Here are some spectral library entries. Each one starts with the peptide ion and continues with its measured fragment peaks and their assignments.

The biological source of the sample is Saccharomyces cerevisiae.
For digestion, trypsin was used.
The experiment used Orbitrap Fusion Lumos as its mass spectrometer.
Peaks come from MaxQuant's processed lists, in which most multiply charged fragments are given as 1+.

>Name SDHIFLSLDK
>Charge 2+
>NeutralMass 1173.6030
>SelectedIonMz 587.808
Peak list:
x 1173.61 | rel 100
x 1156.60 | rel 15
x 1137.58 | rel 20
x 1045.45 | rel 6
x 1028.51 | rel 7 | assignment b9
x 1010.49 | rel 3 | assignment b9-H2O
x 976.57 | rel 14
x 972.55 | rel 55 | assignment y8
x 926.45 | rel 5
x 876.48 | rel 4
x 863.48 | rel 11
x 835.49 | rel 54 | assignment y7
x 826.45 | rel 5
x 800.40 | rel 10 | assignment b7
x 782.38 | rel 16 | assignment b7-H2O
x 722.41 | rel 79 | assignment y6
x 713.36 | rel 15 | assignment b6
x 600.28 | rel 25 | assignment b5
x 582.27 | rel 4 | assignment b5-H2O
x 576.30 | rel 4
x 575.34 | rel 18 | assignment y5
x 572.28 | rel 5 | assignment a5
x 559.31 | rel 23
x 551.28 | rel 7
x 544.29 | rel 6 | assignment y9^2
x 541.30 | rel 4
x 474.22 | rel 5
x 462.26 | rel 27 | assignment y4
x 459.21 | rel 8
x 458.26 | rel 4
x 456.21 | rel 4
x 453.21 | rel 33 | assignment b4
x 443.27 | rel 6
x 440.25 | rel 4
x 435.20 | rel 6 | assignment b4-H2O
x 425.22 | rel 11 | assignment a4
x 375.22 | rel 12 | assignment y3
x 372.18 | rel 7
x 348.19 | rel 5 | assignment internal-FLS
x 346.12 | rel 10
x 340.13 | rel 84 | assignment b3
x 329.22 | rel 5
x 328.11 | rel 4
x 327.17 | rel 4
x 322.12 | rel 36 | assignment b3-H2O
x 316.15 | rel 5 | assignment internal-SLD
x 312.13 | rel 4 | assignment a3
x 262.14 | rel 39 | assignment y2
x 261.16 | rel 10 | assignment internal-IF
x 259.09 | rel 4
x 253.09 | rel 6 | assignment internal-DH
x 251.15 | rel 12 | assignment internal-HI
x 246.16 | rel 6
x 244.13 | rel 6 | assignment y2-H2O
x 243.11 | rel 4
x 233.17 | rel 7 | assignment internal-IF-CO
x 226.12 | rel 8
x 223.16 | rel 14 | assignment internal-HI-CO
x 217.08 | rel 4
x 215.14 | rel 3
x 201.12 | rel 8 | assignment internal-LS
x 199.14 | rel 5
x 197.17 | rel 10
x 187.14 | rel 4
$$$$
Conf.: 99%

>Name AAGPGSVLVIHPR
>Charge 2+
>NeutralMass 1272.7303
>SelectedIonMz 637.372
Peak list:
x 1255.73 | rel 6
x 1212.69 | rel 3
x 1202.70 | rel 5 | assignment y12
x 1131.67 | rel 36 | assignment y11
x 1113.65 | rel 6 | assignment y11-H2O
x 1096.63 | rel 7
x 1074.65 | rel 41 | assignment y10
x 1056.63 | rel 6 | assignment y10-H2O
x 1010.51 | rel 3
x 1002.58 | rel 4 | assignment b11
x 977.59 | rel 37 | assignment y9
x 920.57 | rel 29 | assignment y8
x 911.44 | rel 3
x 902.56 | rel 3 | assignment y8-H2O
x 863.45 | rel 9
x 860.50 | rel 4
x 833.54 | rel 45 | assignment y7
x 803.48 | rel 2
x 776.42 | rel 2
x 752.43 | rel 2 | assignment b9
x 734.47 | rel 100 | assignment y6
x 717.44 | rel 3 | assignment y6-NH3
x 653.36 | rel 3 | assignment b8
x 635.35 | rel 2 | assignment b8-H2O
x 621.38 | rel 48 | assignment y5
x 553.34 | rel 4 | assignment internal-PGSVLV
x 540.28 | rel 2 | assignment b7
x 522.32 | rel 37 | assignment y4
x 522.27 | rel 5 | assignment b7-H2O
x 511.29 | rel 4
x 493.28 | rel 6
x 456.17 | rel 2
x 454.27 | rel 4 | assignment internal-PGSVL
x 451.23 | rel 3
x 426.27 | rel 2
x 423.20 | rel 5 | assignment b6-H2O
x 409.23 | rel 28 | assignment y3
x 398.20 | rel 4
x 392.20 | rel 2 | assignment y3-NH3
x 380.19 | rel 5
x 370.21 | rel 4
x 363.17 | rel 3
x 360.19 | rel 4
x 354.18 | rel 3 | assignment b5
x 352.20 | rel 2
x 347.23 | rel 3
x 341.18 | rel 5 | assignment internal-PGSV
x 323.17 | rel 6
x 313.19 | rel 4
x 299.14 | rel 4 | assignment internal-GPGS
x 283.14 | rel 4 | assignment internal-AGPG
x 281.12 | rel 6
x 272.17 | rel 30 | assignment y2
x 260.20 | rel 3
x 255.15 | rel 4 | assignment y2-NH3
x 254.11 | rel 2
x 242.11 | rel 6 | assignment internal-PGS
x 235.12 | rel 3 | assignment internal-HP
x 226.12 | rel 3 | assignment internal-AGP
x 224.10 | rel 4 | assignment internal-PGS-H2O
x 212.10 | rel 6 | assignment internal-GPG
x 200.10 | rel 3 | assignment b3
x 195.09 | rel 4
x 185.17 | rel 4
$$$$
Conf.: 99%

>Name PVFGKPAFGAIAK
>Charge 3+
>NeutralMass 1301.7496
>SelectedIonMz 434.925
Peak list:
x 1302.77 | rel 100
x 1172.57 | rel 3
x 1106.64 | rel 3 | assignment y11
x 1059.49 | rel 3
x 1042.46 | rel 2
x 972.53 | rel 4 | assignment b10
x 959.57 | rel 4 | assignment y10
x 944.54 | rel 2 | assignment a10
x 942.48 | rel 4
x 941.48 | rel 2
x 923.47 | rel 2
x 875.48 | rel 2
x 858.41 | rel 3
x 812.44 | rel 5
x 776.41 | rel 2
x 774.45 | rel 37 | assignment y8
x 697.41 | rel 3 | assignment b7
x 682.29 | rel 1
x 677.40 | rel 6 | assignment y7
x 668.39 | rel 1
x 644.34 | rel 9
x 628.34 | rel 3
x 621.34 | rel 2
x 606.36 | rel 7 | assignment y6
x 600.35 | rel 4
x 557.31 | rel 5 | assignment internal-PAFGAI
x 553.25 | rel 2
x 529.31 | rel 4 | assignment b5
x 459.29 | rel 4 | assignment y5
x 444.23 | rel 9 | assignment internal-PAFGA
x 439.16 | rel 2
x 432.26 | rel 1 | assignment internal-VFGK
x 417.25 | rel 11
x 416.23 | rel 2
x 399.24 | rel 2
x 389.22 | rel 1 | assignment internal-FGAI
x 347.17 | rel 2 | assignment internal-AFGA
x 333.19 | rel 3 | assignment internal-FGK
x 331.23 | rel 2 | assignment y3
x 316.17 | rel 1 | assignment internal-PAF
x 304.16 | rel 3 | assignment internal-VFG
x 303.21 | rel 2
x 294.18 | rel 9
x 289.16 | rel 1
x 276.17 | rel 2
x 276.14 | rel 4 | assignment internal-AFG
x 271.14 | rel 5
x 261.16 | rel 3
x 260.20 | rel 2
x 233.17 | rel 7
x 229.12 | rel 2
x 219.15 | rel 2
x 218.15 | rel 6 | assignment y2
x 215.14 | rel 2
x 210.95 | rel 2
x 205.10 | rel 1
x 201.12 | rel 5 | assignment y2-NH3
x 200.14 | rel 2 | assignment y2-H2O
x 199.18 | rel 2
x 197.13 | rel 8 | assignment b2
x 187.14 | rel 2
x 186.12 | rel 12
x 185.17 | rel 2
x 183.15 | rel 1
$$$$
Conf.: 99%

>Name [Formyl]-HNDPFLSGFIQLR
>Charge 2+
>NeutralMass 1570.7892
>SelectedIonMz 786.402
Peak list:
x 1553.79 | rel 24
x 1416.73 | rel 4
x 1406.75 | rel 7 | assignment y12
x 1292.70 | rel 16 | assignment y11
x 1177.67 | rel 100 | assignment y10
x 1169.54 | rel 2
x 1160.65 | rel 2 | assignment y10-NH3
x 1127.67 | rel 3
x 1100.64 | rel 2
x 1080.62 | rel 11 | assignment y9
x 1029.61 | rel 4
x 933.55 | rel 17 | assignment y8
x 856.38 | rel 2
x 855.38 | rel 2
x 821.36 | rel 2 | assignment b7-H2O
x 820.47 | rel 31 | assignment y7
x 814.52 | rel 10
x 772.41 | rel 5
x 768.89 | rel 4
x 768.39 | rel 2
x 752.34 | rel 3 | assignment b6
x 733.44 | rel 12 | assignment y6
x 724.34 | rel 2 | assignment a6
x 676.41 | rel 2 | assignment y5
x 658.43 | rel 4
x 639.25 | rel 6 | assignment b5
x 622.23 | rel 2 | assignment b5-NH3
x 621.24 | rel 2 | assignment b5-H2O
x 611.26 | rel 3 | assignment a5
x 594.23 | rel 2
x 593.25 | rel 2
x 545.34 | rel 2
x 529.34 | rel 2 | assignment y4
x 527.27 | rel 2
x 497.27 | rel 2
x 492.19 | rel 3 | assignment b4
x 472.21 | rel 2
x 446.27 | rel 4
x 416.26 | rel 2 | assignment y3
x 414.19 | rel 2
x 395.13 | rel 33 | assignment b3
x 384.19 | rel 3
x 378.11 | rel 3 | assignment b3-NH3
x 377.12 | rel 13 | assignment b3-H2O
x 367.14 | rel 4 | assignment a3
x 360.09 | rel 2
x 349.13 | rel 2
x 333.19 | rel 2
x 305.14 | rel 2
x 301.15 | rel 2
x 295.11 | rel 2
x 288.20 | rel 2 | assignment y2
x 280.10 | rel 14 | assignment b2
x 267.12 | rel 2
x 262.09 | rel 3 | assignment b2-H2O
x 252.11 | rel 4 | assignment a2
x 245.08 | rel 2
x 244.09 | rel 2
x 229.12 | rel 2
x 228.13 | rel 2
x 215.14 | rel 2
x 212.10 | rel 2
x 202.08 | rel 2
x 201.12 | rel 3 | assignment internal-LS
$$$$
Conf.: 90%

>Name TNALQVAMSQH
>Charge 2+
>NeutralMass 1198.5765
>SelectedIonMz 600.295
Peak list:
x 1198.69 | rel 34
x 1097.52 | rel 18
x 1086.55 | rel 19
x 1069.53 | rel 6
x 984.49 | rel 17 | assignment y9
x 982.49 | rel 8
x 972.51 | rel 82
x 971.51 | rel 19
x 956.49 | rel 13
x 955.49 | rel 5
x 913.46 | rel 19 | assignment y8
x 900.47 | rel 8
x 884.41 | rel 6
x 873.44 | rel 100
x 872.46 | rel 8
x 856.42 | rel 13
x 838.40 | rel 11
x 800.37 | rel 18 | assignment y7
x 786.43 | rel 5
x 783.35 | rel 31 | assignment y7-NH3
x 782.36 | rel 9 | assignment y7-H2O
x 759.40 | rel 38
x 741.39 | rel 8
x 673.34 | rel 44
x 672.31 | rel 31 | assignment y6
x 630.36 | rel 40
x 594.33 | rel 5
x 573.25 | rel 39 | assignment y5
x 515.33 | rel 49
x 502.21 | rel 17 | assignment y4
x 487.23 | rel 7
x 424.22 | rel 8
x 401.29 | rel 8
x 400.22 | rel 7 | assignment b4
x 371.17 | rel 25 | assignment y3
x 358.16 | rel 10
x 355.20 | rel 13
x 341.22 | rel 8 | assignment internal-LQV
x 327.20 | rel 7
x 299.17 | rel 8 | assignment internal-NAL
x 298.18 | rel 6
x 288.20 | rel 10
x 287.14 | rel 70 | assignment b3
x 282.18 | rel 6
x 267.11 | rel 8 | assignment y2-NH3
x 246.16 | rel 6
x 244.09 | rel 5
x 243.13 | rel 7
x 242.15 | rel 5
x 241.08 | rel 5
x 229.12 | rel 12
x 228.13 | rel 72
x 216.10 | rel 61 | assignment b2
x 215.14 | rel 13
x 214.12 | rel 8
x 211.11 | rel 18
x 201.12 | rel 9
x 200.14 | rel 13
x 199.18 | rel 7
x 199.07 | rel 6 | assignment b2-NH3
x 197.13 | rel 6
x 186.12 | rel 10
x 186.09 | rel 7
x 183.11 | rel 19
$$$$
Conf.: 99%